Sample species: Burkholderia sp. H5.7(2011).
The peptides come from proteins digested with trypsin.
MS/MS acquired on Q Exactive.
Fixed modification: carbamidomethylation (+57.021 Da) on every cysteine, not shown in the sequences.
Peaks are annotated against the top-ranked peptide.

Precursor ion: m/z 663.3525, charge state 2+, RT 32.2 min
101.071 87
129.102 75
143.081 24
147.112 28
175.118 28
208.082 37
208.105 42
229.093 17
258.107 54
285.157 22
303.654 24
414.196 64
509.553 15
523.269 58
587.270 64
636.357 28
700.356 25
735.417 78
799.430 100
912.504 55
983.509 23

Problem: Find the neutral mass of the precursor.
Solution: The value is 1324.690 Da, the product of (m/z − 1.00728) and 2.

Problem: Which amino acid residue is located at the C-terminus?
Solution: R, that is, arginine.

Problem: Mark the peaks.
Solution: 175.118 (y1 +R), 587.270 (y5), 700.356 (y6 +I), 912.504 (y8 +IV), 285.157 (b3 +GVQ), 414.196 (b4 +E), 523.269 (y5-CH4SO), 636.357 (y6-CH4SO), 129.102 (a2), 258.107 (internal QE), 101.071 (imm. Q)

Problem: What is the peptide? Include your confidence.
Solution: GVQEIVIGM(ox)AHR
Confidence: near certain, 99%